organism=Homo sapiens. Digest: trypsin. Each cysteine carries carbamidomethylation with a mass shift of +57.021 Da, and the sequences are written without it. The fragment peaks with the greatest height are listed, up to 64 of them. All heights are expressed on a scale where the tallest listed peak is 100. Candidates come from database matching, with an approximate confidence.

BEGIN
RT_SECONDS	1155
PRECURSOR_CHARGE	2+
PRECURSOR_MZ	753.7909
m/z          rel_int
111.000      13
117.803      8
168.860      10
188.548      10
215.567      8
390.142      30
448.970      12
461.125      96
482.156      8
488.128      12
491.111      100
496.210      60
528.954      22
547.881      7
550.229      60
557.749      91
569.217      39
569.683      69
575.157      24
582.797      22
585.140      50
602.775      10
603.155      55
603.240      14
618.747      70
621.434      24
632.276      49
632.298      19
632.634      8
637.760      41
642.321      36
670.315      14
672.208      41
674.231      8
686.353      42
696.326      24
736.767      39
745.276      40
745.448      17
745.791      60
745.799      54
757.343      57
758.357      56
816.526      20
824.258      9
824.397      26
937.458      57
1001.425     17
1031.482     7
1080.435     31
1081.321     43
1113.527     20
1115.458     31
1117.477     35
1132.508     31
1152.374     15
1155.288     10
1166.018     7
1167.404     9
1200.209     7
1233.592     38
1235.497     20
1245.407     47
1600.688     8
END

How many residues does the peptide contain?
12 residues.

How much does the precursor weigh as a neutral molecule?
The expression (m/z − 1.00728) × 2 evaluates to 1505.567 Da.

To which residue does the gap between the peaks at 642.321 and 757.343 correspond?
The gap is 115.022, which matches aspartate (D), residue mass 115.027.

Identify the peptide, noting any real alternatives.
Y(ph)MNNFDSEAHAK (99%)

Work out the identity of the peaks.
461.125 a3 | 557.749 y10-18^2 | 757.343 y7 | 603.155 b4 | 632.276 y11^2 | 1081.321 b8 | 745.276 p-17^2 | 642.321 y6 | 1132.508 y10 | 1115.458 y10-17 | 1001.425 y9-17 | 1152.374 b9

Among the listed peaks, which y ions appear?
y6, y7, y10 and y11.

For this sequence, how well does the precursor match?
theoretical_mz=753.7896; error=+1.7 ppm.